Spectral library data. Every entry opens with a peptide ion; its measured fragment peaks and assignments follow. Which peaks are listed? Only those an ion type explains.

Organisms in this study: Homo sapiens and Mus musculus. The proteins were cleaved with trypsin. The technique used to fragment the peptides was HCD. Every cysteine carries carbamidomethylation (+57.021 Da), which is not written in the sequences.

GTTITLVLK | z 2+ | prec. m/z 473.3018
x=129.102 | relInt=62 | ann=y1-H2O
x=130.086 | relInt=24 | ann=y1-NH3
x=131.081 | relInt=49 | ann=a2
x=141.066 | relInt=11 | ann=b2-H2O
x=147.113 | relInt=49 | ann=y1
x=159.076 | relInt=36 | ann=b2
x=242.113 | relInt=39 | ann=b3-H2O
x=260.196 | relInt=40 | ann=y2
x=314.207 | relInt=23 | ann=int TLV
x=316.186 | relInt=7 | ann=int TTI
x=359.265 | relInt=20 | ann=y3
x=385.262 | relInt=33 | ann=y7-H2O(2+)
x=429.271 | relInt=9 | ann=int TITL
x=464.301 | relInt=7 | ann=p-H2O(2+)
x=573.396 | relInt=100 | ann=y5
x=686.481 | relInt=44 | ann=y6
x=787.528 | relInt=54 | ann=y7
Certainty: 99%